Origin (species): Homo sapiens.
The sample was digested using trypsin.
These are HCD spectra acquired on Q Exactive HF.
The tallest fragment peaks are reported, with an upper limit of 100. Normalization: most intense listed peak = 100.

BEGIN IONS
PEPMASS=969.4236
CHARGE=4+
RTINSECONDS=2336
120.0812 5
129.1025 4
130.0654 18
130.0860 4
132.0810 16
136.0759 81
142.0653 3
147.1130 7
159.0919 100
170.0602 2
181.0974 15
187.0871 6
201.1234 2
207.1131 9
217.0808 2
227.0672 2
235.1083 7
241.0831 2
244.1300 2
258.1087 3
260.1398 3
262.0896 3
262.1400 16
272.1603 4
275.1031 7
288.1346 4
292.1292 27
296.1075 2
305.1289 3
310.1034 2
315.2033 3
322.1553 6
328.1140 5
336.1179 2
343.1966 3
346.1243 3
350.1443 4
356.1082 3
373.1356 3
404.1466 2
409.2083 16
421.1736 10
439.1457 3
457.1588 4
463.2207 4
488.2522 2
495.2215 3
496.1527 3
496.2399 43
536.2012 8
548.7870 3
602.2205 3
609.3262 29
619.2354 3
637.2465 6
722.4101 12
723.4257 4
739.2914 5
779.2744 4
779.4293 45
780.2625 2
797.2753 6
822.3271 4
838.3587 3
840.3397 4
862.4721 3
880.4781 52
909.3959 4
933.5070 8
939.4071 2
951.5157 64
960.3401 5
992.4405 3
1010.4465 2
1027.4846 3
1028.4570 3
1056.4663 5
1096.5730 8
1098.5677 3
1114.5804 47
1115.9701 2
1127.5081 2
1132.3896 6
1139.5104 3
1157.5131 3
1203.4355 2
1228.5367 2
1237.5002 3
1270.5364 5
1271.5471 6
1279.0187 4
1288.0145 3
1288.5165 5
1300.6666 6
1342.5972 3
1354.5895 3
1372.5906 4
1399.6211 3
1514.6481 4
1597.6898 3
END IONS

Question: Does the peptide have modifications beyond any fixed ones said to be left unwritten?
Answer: Affirmative: carbamidomethylation on C6.

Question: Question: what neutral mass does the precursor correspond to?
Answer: 3873.665 Da; that is (m/z − 1.00728) times 4.

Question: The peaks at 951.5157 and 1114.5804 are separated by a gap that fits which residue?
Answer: Spacing 163.0647 -> tyrosine (Y), residue mass 163.0633.

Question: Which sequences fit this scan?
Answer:
1. YQEDTC[Carbamidomethyl]YGDAGSAFAVHDLEEDTWYATGILSFDK - very high, 99%

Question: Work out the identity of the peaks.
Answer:
- immonium F, 120.0812
- y1-H2O, 129.1025
- y1-NH3, 130.0860
- immonium Y, 136.0759
- y1, 147.1130
- immonium W, 159.0919
- internal LS, 201.1234
- internal YA-CO, 207.1131
- internal DT, 217.0808
- internal YA, 235.1083
- y2-H2O, 244.1300
- internal QE, 258.1087
- internal TW-CO, 260.1398
- y2, 262.1400
- internal TGI, 272.1603
- b2-NH3, 275.1031
- internal TW, 288.1346
- b2, 292.1292
- internal EDT-H2O, 328.1140
- internal YGD, 336.1179
- internal ATGI, 343.1966
- internal EDT, 346.1243
- internal QED, 373.1356
- b3-NH3, 404.1466
- y3, 409.2083
- b3, 421.1736
- internal LSFD, 463.2207
- internal HDLE, 495.2215
- internal C[Carbamidomethyl]YGD, 496.1527
- y4, 496.2399
- b4, 536.2012
- y10-H2O 2+, 548.7870
- y5, 609.3262
- b5-H2O, 619.2354
- b5, 637.2465
- y6, 722.4101
- b6-H2O, 779.2744
- y7, 779.4293
- b6, 797.2753
- y8-H2O, 862.4721
- y8, 880.4781
- y9-H2O, 933.5070
- y9, 951.5157
- b7, 960.3401
- y10-H2O, 1096.5730
- y10, 1114.5804
- b9, 1132.3896
- b10, 1203.4355
- b22 2+, 1237.5002
- b23-H2O 2+, 1279.0187
- b23 2+, 1288.0145
- b23 2+ isotope, 1288.5165
- y11, 1300.6666

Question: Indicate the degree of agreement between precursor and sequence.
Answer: Calculated m/z: 969.4230; error: +0.6 ppm.

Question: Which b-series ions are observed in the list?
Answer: b2, b3, b4, b5, b6, b7, b9, b10, b22 and b23.